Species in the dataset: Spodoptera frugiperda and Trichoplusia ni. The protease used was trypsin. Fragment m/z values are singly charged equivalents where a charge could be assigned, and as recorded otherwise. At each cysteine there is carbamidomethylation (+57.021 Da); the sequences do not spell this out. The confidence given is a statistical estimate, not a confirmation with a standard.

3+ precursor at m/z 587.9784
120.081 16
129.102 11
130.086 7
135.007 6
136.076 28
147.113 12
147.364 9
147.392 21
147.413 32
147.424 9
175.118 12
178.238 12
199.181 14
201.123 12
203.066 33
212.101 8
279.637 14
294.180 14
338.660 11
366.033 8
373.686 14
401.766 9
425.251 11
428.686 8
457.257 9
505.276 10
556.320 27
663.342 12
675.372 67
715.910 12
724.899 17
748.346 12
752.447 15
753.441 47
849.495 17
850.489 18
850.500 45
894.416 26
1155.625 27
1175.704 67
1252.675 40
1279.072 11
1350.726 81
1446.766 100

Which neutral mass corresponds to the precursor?
The expression (m/z − 1.00728) × 3 evaluates to 1760.913 Da.

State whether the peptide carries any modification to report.
No, none to report.

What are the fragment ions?
147.113 y1+; 294.180 y2+; 505.276 y4+; 663.342 y6+; 1155.625 y10+; 1252.675 y11+; 675.372 y12++; 1446.766 y13+; 203.066 b2+; 129.102 y1-H2O+; 130.086 y1-NH3+; 120.081 imm F

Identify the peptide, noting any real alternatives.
{"SDLPPPHELLASPNFK": 0.99}

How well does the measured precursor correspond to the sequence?
The calculated value is m/z 587.9772, and the resulting error is +2.1 ppm.